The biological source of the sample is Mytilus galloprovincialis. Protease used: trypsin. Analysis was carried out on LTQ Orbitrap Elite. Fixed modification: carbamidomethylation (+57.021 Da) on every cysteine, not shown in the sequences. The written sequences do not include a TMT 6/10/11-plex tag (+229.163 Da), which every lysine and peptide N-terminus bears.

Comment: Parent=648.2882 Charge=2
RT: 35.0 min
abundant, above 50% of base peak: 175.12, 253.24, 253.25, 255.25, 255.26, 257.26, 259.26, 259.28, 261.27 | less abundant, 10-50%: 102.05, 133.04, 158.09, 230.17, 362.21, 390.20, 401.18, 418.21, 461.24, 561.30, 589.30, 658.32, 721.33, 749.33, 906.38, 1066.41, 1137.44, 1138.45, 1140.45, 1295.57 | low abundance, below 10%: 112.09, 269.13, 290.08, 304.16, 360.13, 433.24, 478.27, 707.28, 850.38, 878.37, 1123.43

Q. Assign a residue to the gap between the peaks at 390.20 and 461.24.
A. Observed difference: 71.04. Matching residue: alanine (A). Residue mass: 71.04.

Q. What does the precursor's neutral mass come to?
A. 1294.562 Da; that is (m/z − 1.00728) times 2.

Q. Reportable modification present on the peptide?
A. None to report.

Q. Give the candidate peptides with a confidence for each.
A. CAQCENER, confident, 99%

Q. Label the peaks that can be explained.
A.
mz,ion
175.12,y1
589.30,b3
230.17,cleaved tag
390.20,b1
1295.57,precursor
461.24,b2
362.21,a1
418.21,y3
133.04,imm. C(cam)
906.38,y7
721.33,a4
401.18,y3-NH3
749.33,b4
158.09,y1-NH3
561.30,a3
102.05,imm. E
878.37,b5
433.24,a2
304.16,y2
850.38,a5
360.13,int(AQC)
707.28,y5
112.09,imm. R-NH3

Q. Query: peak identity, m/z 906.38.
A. The ion observed at m/z 906.38 is y7. It represents the last 7 residues (AQCENER), charge 1+.

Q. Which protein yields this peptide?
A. Vitellogenin (MGAL_10B083961, A0A8B6F3S5), residues 235 to 242 (other genes whose proteins hold it: 1).